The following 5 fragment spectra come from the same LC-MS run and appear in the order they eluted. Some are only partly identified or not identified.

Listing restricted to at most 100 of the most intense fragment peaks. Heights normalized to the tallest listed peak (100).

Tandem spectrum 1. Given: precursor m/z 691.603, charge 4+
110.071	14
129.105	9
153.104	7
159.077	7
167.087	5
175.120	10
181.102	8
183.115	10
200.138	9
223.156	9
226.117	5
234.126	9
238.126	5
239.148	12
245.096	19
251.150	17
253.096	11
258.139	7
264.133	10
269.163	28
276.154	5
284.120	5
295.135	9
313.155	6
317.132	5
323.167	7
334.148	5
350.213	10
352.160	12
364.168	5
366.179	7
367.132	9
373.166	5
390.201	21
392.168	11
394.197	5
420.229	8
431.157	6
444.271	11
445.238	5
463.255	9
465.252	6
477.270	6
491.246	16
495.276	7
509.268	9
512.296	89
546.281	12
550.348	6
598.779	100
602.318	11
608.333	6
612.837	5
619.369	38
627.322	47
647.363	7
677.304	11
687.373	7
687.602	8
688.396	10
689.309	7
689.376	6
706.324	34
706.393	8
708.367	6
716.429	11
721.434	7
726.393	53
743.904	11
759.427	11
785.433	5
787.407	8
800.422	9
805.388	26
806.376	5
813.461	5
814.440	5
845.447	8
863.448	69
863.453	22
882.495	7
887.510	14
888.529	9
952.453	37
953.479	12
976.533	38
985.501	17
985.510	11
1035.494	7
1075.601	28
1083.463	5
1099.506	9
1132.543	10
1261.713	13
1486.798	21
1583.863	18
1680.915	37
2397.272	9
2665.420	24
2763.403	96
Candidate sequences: not identified

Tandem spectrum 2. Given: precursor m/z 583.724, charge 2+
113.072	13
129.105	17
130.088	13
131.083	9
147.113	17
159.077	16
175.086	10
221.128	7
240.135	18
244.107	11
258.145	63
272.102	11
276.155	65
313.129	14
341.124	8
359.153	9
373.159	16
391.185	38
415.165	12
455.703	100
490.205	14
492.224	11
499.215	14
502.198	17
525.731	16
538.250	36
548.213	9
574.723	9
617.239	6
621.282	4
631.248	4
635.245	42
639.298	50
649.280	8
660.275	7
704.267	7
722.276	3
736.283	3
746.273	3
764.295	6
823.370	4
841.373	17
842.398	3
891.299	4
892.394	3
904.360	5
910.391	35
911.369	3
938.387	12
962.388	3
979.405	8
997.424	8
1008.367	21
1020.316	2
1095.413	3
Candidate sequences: {"SS[Phospho]SWTFDEK": "55%", "SSS[Phospho]WTFDEK": "20%", "S[Phospho]SSWTFDEK": "15%"}
Same sequence; the site is what is uncertain.
Assignments for the leading candidate: y2 at 276.155, y2-H2O at 258.145, y5 at 639.298, y3 at 391.185, y4 at 538.250, y1 at 147.113, y1-NH3 at 130.088, precursor-H2O²⁺ at 574.723, y5-H2O at 621.282, b7 at 891.299

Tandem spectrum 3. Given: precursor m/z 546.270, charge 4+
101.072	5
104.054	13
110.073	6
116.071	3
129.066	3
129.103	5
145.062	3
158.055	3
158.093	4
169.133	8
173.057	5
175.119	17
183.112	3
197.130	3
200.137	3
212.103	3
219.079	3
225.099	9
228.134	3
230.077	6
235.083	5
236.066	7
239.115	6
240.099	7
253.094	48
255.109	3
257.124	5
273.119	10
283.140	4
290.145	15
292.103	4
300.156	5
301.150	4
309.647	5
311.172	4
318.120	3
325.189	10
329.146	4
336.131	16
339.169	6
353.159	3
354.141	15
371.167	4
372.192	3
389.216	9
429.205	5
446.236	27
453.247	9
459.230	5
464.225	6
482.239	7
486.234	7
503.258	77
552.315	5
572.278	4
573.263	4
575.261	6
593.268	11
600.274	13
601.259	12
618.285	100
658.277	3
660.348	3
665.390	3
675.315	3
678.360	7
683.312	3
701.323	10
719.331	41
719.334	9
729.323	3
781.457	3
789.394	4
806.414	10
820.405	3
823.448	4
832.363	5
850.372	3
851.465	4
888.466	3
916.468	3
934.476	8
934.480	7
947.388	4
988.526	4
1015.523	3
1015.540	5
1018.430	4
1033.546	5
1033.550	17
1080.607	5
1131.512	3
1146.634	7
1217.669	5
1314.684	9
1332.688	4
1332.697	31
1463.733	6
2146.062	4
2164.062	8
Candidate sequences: no confident match

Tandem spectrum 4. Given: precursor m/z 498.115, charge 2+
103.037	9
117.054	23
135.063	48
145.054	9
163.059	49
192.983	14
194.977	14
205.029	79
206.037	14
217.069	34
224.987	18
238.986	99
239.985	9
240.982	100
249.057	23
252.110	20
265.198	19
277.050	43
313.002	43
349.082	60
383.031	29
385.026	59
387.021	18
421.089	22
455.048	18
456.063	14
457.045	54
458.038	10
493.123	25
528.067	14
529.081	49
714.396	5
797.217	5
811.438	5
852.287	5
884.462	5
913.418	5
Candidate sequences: no peptide assigned

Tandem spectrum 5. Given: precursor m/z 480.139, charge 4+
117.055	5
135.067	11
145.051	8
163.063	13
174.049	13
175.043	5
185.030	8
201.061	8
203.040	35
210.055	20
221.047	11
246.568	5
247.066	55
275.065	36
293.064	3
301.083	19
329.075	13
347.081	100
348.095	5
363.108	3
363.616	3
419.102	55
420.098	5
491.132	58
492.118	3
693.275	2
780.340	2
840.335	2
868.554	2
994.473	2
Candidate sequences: unidentified

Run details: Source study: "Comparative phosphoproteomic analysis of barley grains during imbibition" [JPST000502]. The study asks how after-ripening, which reduces grain dormancy, changes phosphosignaling in barley embryos during water imbibition. Freshly harvested and after-ripened half-grains were imbibed for 0, 1, 3 and 10 h, and the phosphoproteomes of the dissected embryos were compared. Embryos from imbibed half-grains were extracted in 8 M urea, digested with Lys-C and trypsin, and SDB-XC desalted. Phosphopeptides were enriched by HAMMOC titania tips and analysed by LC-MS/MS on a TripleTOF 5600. Sample details: organism: Hordeum vulgare; strain: Golden Promise; material: embryo; extract: phosphopeptide enrichment (HAMMOC, titania). Peptides were produced with trypsin as the protease. MS used: TripleTOF 5600.